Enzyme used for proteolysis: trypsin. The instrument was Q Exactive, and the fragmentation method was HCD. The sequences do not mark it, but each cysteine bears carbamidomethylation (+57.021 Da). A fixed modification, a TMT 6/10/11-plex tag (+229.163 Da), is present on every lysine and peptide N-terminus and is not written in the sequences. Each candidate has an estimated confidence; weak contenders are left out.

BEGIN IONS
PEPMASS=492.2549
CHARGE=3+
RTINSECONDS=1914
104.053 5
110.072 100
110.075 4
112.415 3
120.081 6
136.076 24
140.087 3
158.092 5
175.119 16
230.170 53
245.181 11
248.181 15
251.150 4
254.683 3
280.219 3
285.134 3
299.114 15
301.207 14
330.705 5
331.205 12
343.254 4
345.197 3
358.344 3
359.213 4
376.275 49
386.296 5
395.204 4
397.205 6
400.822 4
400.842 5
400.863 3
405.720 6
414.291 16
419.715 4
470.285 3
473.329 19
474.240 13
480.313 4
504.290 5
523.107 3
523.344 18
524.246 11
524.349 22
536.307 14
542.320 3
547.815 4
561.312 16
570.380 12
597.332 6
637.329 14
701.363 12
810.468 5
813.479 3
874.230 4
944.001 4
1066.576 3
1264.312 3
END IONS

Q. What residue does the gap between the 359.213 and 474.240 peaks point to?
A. With a residue mass of 115.027, aspartate (D) matches the gap of 115.027.

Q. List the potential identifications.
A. EDLNHLEGYR
How sure: 0.99
Alternative assignments: none found

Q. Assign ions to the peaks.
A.
175.119 → y1 +R
395.204 → y3 +GY
524.246 → y4 +E
637.329 → y5 +L
359.213 → b1 +E
474.240 → b2 +D
701.363 → b4 +LN
419.715 → b5²⁺ +H
158.092 → y1-NH3
110.072 → immonium H
136.076 → immonium Y
230.170 → intact tag